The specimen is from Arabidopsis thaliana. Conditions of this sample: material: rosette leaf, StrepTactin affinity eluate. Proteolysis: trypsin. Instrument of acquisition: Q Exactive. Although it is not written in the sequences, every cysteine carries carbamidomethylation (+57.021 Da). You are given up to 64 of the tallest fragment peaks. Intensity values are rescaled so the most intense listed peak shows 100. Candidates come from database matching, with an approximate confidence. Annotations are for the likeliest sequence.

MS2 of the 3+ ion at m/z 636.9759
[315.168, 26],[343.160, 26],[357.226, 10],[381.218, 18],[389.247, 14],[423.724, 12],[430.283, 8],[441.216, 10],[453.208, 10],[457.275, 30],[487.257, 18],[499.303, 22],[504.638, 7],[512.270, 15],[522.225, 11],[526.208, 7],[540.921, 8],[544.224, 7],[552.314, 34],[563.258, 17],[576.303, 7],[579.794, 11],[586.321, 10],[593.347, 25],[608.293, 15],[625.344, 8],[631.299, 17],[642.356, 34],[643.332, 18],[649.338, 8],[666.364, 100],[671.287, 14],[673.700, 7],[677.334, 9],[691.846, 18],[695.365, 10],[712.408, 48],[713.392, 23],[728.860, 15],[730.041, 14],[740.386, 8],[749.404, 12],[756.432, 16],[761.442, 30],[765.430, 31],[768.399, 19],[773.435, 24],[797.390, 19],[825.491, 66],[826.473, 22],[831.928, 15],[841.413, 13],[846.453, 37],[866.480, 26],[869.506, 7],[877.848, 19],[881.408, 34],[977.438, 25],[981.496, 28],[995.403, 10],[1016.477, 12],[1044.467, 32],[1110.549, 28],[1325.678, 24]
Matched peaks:
315.168 → internal TVN
389.247 → y3
453.208 → b4
522.225 → b9^2
552.314 → y4
631.299 → p-NH3^3
649.338 → y5-NH3
666.364 → y5
671.287 → b6
728.860 → y12^2
765.430 → y6
797.390 → y13^2
866.480 → y7
981.496 → y8
1110.549 → y9
1325.678 → y11
Best candidate: DLSHMSKEDTVNYITR
Reliability: 99%
Runners-up: nothing close
Mods: none
Molecular formula: C80H129N23O29S
Intensity explained: 32%
Bond coverage: 11 of 15
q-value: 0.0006
Residues the ladder does not order: D1-S3, I14-R16